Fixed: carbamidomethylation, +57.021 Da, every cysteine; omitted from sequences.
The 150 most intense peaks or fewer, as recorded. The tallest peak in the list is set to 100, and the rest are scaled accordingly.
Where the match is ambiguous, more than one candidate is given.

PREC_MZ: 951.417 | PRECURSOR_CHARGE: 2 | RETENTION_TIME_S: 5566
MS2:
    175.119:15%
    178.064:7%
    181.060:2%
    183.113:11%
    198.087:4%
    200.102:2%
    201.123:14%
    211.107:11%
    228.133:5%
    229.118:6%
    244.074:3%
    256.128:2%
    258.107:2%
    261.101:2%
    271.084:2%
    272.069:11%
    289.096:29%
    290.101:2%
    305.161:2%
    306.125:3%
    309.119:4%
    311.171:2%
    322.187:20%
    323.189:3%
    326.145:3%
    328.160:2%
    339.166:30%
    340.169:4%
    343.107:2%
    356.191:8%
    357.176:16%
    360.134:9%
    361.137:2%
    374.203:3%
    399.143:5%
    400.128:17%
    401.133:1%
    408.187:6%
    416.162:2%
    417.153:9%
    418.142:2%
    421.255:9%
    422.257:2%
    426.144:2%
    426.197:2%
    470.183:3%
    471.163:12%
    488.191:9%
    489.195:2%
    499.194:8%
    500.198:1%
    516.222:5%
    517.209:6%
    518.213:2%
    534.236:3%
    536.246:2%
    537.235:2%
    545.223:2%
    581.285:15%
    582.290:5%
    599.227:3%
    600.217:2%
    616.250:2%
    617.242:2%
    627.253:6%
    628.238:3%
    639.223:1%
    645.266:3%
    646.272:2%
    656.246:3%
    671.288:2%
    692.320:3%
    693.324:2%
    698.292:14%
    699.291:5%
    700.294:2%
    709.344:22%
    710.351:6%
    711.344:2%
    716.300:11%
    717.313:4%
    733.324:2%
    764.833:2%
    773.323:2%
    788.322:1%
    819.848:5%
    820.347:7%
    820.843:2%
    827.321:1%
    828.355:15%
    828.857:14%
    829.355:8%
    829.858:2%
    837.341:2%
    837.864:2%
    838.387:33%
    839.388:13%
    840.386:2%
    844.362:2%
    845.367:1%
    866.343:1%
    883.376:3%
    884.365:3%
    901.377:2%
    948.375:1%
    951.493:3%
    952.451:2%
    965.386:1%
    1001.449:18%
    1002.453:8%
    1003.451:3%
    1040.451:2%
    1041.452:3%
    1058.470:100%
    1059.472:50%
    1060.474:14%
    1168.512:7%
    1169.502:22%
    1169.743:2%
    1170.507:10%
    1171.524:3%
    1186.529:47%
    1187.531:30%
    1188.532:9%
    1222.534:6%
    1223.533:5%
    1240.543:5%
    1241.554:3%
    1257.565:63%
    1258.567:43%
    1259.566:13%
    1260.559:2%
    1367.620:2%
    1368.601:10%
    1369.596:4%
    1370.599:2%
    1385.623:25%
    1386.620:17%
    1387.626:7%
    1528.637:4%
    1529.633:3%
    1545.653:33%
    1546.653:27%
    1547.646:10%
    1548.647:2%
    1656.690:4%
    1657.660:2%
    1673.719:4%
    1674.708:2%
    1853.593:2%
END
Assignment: EVQCQAQGYEQCVFR
Confidence: confident, 99%
Alternative assignments: n/a
Modifications: only the fixed ones
Elemental formula: C79H120N24O27S2
Calculated monoisotopic mass: 1900.8196 Da
Intensity explained: 83%
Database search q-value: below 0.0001
Protein: 4-vinyl reductase 4VR domain-containing protein (aq_1655, O67571)
Position in protein: 160-174
Organism: Aquifex aeolicus
Neutral mass: 1900.819 Da
Stretches of unproven order: E1-V2
Annotation: 175.119 (y1), 200.102 (internal QA), 201.123 (a2), 211.107 (b2-H2O), 228.133 (internal VQ), 229.118 (b2), 258.107 (internal EQ), 261.101 (internal QC-CO), 289.096 (internal QC), 290.101 (internal QC 13C), 305.161 (y2-NH3), 322.187 (y2), 323.189 (y2 13C), 328.160 (internal QAQ), 339.166 (b3-H2O), 340.169 (b3-H2O 13C), 357.176 (b3), 360.134 (internal CQA), 361.137 (internal CQA 13C), 417.153 (internal QCQ), 421.255 (y3), 422.257 (y3 13C), 488.191 (internal QCQA), 489.195 (internal QCQA 13C), 499.194 (b4-H2O), 500.198 (b4-H2O 13C), 516.222 (internal VQCQ), 517.209 (b4), 518.213 (b4 13C), 581.285 (y4), 582.290 (y4 13C), 627.253 (b5-H2O), 628.238 (b5-NH3), 645.266 (b5), 646.272 (b5 13C), 692.320 (y5-NH3), 693.324 (y5-NH3 13C), 698.292 (b6-H2O), 699.291 (b6-H2O 13C), 700.294 (b6-H2O 13C2), 709.344 (y5), 710.351 (y5 13C), 716.300 (b6), 828.355 (y13-H2O²⁺), 828.857 (y13-H2O²⁺ 13C), 829.355 (y13-H2O²⁺ 13C2), 829.858 (y13-H2O²⁺ 13C3), 838.387 (y6), 839.388 (y6 13C), 840.386 (y6 13C2), 844.362 (b7), 845.367 (b7 13C), 883.376 (b8-H2O), 901.377 (b8), 1001.449 (y7), 1002.453 (y7 13C), 1003.451 (y7 13C2), 1040.451 (y8-H2O), 1041.452 (y8-NH3), 1058.470 (y8), 1059.472 (y8 13C), 1060.474 (y8 13C2), 1168.512 (y9-H2O), 1169.502 (y9-NH3), 1170.507 (y9-NH3 13C), 1186.529 (y9), 1187.531 (y9 13C), 1188.532 (y9 13C2), 1240.543 (y10-NH3), 1241.554 (y10-NH3 13C), 1257.565 (y10), 1258.567 (y10 13C), 1259.566 (y10 13C2), 1260.559 (y10 13C3), 1367.620 (y11-H2O), 1368.601 (y11-NH3), 1369.596 (y11-NH3 13C), 1370.599 (y11-NH3 13C2), 1385.623 (y11), 1386.620 (y11 13C), 1387.626 (y11 13C2), 1528.637 (y12-NH3), 1529.633 (y12-NH3 13C), 1545.653 (y12), 1546.653 (y12 13C), 1547.646 (y12 13C2), 1548.647 (y12 13C3), 1656.690 (y13-NH3), 1673.719 (y13)

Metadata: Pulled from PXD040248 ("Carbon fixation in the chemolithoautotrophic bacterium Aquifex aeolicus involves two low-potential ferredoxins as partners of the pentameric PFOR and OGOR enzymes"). Sample organism: Aquifex aeolicus. Recorded for this sample: strain: VF5; material: cells; medium: SME mineral medium with thiosulfate under H2/CO2; time: late exponential phase; extract: total protein extract (5% SDS), S-Trap digestion. Enzymatic digestion was performed using trypsin. The instrument in this experiment was Q Exactive; ions were fragmented by HCD.